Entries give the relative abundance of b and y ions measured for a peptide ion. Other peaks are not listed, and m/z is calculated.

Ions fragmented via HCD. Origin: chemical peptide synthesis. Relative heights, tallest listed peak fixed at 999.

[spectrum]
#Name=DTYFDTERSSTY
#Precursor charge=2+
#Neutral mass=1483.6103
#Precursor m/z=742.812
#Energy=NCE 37
182.08[221] y(1),
217.08[295] b(2),
380.15[60] b(3),
457.19[17] y(4),
527.21[22] b(4),
613.29[239] y(5),
642.24[11] b(5),
742.34[177] y(6),
843.38[733] y(7),
958.41[999] y(8),
1028.43[49] b(8),
1105.48[876] y(9),
1115.46[14] b(9),
1268.54[192] y(10),
1303.54[9] b(11)

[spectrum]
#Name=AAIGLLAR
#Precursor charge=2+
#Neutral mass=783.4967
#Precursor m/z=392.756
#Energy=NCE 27
143.08[123] b(2),
175.12[46] y(1),
236.67[12] y(4)++,
246.16[47] y(2),
256.17[24] b(3),
265.18[1] y(5)++,
313.19[33] b(4),
321.72[79] y(6)++,
357.24[2] y(7)++,
359.24[132] y(3),
426.27[7] b(5),
472.32[130] y(4),
529.35[999] y(5),
642.43[282] y(6),
713.47[29] y(7)

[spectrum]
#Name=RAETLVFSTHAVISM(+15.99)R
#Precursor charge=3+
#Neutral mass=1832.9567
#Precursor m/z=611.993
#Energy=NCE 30
175.12[188] y(1),
335.70[82] b(6)++,
409.19[131] y(3),
409.23[60] b(7)++,
415.22[609] y(7)++,
465.74[73] y(8)++,
509.26[145] y(9)++,
522.27[424] y(4),
571.32[434] b(5),
571.80[733] b(10)++,
582.80[145] y(10)++,
607.32[999] b(11)++,
621.34[728] y(5),
656.85[436] b(12)++,
670.39[719] b(6),
692.38[886] y(6),
817.46[299] b(7),
829.43[335] y(7),
830.43[85] b(15)++,
904.49[245] b(8),
1005.54[733] b(9),
1017.51[65] y(9)

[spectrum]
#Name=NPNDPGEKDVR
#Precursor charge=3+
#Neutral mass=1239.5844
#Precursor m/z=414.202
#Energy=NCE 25
175.12[15] y(1),
212.10[23] b(2),
259.16[13] y(4)++,
274.19[48] y(2),
323.68[9] y(5)++,
352.19[59] y(6)++,
389.21[25] y(3),
400.72[999] y(7)++,
441.17[55] b(4),
458.23[36] y(8)++,
515.25[61] y(9)++,
517.31[15] y(4),
563.78[79] y(10)++,
595.25[3] b(6),
646.35[10] y(5),
703.37[27] y(6),
800.43[22] y(7),
915.45[5] y(8)

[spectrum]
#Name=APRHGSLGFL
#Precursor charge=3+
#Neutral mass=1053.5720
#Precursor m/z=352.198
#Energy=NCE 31
132.10[865] y(1),
231.63[81] b(4)++,
260.14[244] b(5)++,
303.66[723] b(6)++,
325.20[117] b(3),
360.20[124] b(7)++,
388.71[407] b(8)++,
462.26[117] b(4),
519.28[116] b(5),
606.31[630] b(6),
719.39[64] b(7),
776.42[999] b(8)

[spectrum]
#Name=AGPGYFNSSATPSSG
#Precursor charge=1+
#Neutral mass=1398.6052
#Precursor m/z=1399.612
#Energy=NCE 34
250.10[58] y(3),
283.14[341] b(4),
347.16[999] y(4),
446.20[410] b(5),
448.20[228] y(5),
593.27[468] b(6),
707.31[113] b(7),
794.35[90] b(8),
881.38[70] b(9),
952.42[92] b(10),
1053.46[80] b(11)